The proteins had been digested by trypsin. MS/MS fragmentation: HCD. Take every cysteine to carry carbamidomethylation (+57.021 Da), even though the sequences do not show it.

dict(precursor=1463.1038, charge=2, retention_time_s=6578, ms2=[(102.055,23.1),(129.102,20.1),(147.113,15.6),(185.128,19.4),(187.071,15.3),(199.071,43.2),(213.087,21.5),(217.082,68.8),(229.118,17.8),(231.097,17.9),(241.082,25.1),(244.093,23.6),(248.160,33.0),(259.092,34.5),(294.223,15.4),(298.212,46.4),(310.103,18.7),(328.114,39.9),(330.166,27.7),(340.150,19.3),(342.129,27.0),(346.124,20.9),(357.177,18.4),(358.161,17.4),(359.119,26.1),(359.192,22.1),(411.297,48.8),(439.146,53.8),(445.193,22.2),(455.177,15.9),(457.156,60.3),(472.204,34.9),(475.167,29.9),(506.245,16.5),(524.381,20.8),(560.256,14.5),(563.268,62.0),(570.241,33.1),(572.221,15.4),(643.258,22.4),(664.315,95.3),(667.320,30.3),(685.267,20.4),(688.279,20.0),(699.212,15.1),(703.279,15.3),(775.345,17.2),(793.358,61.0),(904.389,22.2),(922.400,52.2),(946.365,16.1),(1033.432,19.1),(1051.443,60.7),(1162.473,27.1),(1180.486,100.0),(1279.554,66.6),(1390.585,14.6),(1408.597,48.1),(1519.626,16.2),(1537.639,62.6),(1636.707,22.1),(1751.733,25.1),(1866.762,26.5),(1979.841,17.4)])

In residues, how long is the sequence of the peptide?
Peptide length = 25 residues.

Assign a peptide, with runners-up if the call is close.
EQ(deam)SELDQDLDDVEEVEEEETGEETK (prob. 0.99)

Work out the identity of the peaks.
147.113 -> y1, 248.160 -> y2, 506.245 -> y4, 563.268 -> y5, 664.315 -> y6, 793.358 -> y7, 922.400 -> y8, 1051.443 -> y9, 1180.486 -> y10, 1279.554 -> y11, 1408.597 -> y12, 1537.639 -> y13, 1636.707 -> y14, 1751.733 -> y15, 1866.762 -> y16, 1979.841 -> y17, 259.092 -> b2, 346.124 -> b3, 475.167 -> b4, 703.279 -> b6, 946.365 -> b8, 129.102 -> y1-H2O, 359.192 -> y3-H2O, 775.345 -> y7-H2O, 904.389 -> y8-H2O, 1033.432 -> y9-H2O, 1162.473 -> y10-H2O, 1390.585 -> y12-H2O, 1519.626 -> y13-H2O, 241.082 -> b2-H2O, 328.114 -> b3-H2O, 457.156 -> b4-H2O, 570.241 -> b5-H2O, 685.267 -> b6-H2O, 102.055 -> a1, 231.097 -> a2, 187.071 -> internal GE, 199.071 -> internal Q(deam)S-H2O, 217.082 -> internal Q(deam)S, 229.118 -> internal LD, 244.093 -> internal DQ, 330.166 -> internal SEL, 340.150 -> internal ELD-H2O, 357.177 -> internal LDQ, 358.161 -> internal ELD, 359.119 -> internal DQD, 445.193 -> internal SELD, 472.204 -> internal LDQD

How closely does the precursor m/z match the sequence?
The mass error is -0.4 ppm, as the calculated m/z is 1463.1044.

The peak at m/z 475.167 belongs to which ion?
The annotation at m/z 475.167 is b4, which stands for the first 4 residues (EQSE), charge 1+.